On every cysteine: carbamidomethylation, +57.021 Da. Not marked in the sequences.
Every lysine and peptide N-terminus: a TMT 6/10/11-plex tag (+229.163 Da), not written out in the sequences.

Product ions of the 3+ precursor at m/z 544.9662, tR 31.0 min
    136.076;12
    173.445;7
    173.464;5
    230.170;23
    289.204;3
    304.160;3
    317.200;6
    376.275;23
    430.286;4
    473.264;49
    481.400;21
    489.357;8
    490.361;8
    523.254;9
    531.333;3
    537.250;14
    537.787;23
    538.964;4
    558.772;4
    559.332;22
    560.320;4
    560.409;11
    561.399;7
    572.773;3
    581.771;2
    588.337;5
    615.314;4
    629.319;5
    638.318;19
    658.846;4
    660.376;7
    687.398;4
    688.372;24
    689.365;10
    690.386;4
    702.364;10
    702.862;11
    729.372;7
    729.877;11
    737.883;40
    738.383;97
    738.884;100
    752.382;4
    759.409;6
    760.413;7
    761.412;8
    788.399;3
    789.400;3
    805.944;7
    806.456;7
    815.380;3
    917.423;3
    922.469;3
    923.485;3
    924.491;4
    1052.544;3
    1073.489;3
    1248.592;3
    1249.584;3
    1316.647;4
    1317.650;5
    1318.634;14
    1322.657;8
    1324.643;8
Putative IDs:
- SLEEAYEALK + a sodium ion in place of a proton (+21.982 Da) (site open) 90%
Precursor neutral mass: 1631.877 Da
Peak labels: 136.076 Imm-Y, 230.170 tag ion, 289.204 a1, 317.200 b1, 376.275 y1, 430.286 b2, 473.264 y6^2+, 489.357 y2, 531.333 a3, 537.787 y7^2+, 538.964 p-18^3+, 559.332 b3, 658.846 y9^2+, 660.376 a4, 688.372 b4, 759.409 b5, 922.469 b6, 1073.489 b7

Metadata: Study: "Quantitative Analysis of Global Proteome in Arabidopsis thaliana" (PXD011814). Origin (species): Arabidopsis thaliana. Conditions of this sample: material: seedling. Protein cleavage by trypsin. Acquisition: HCD on Q Exactive.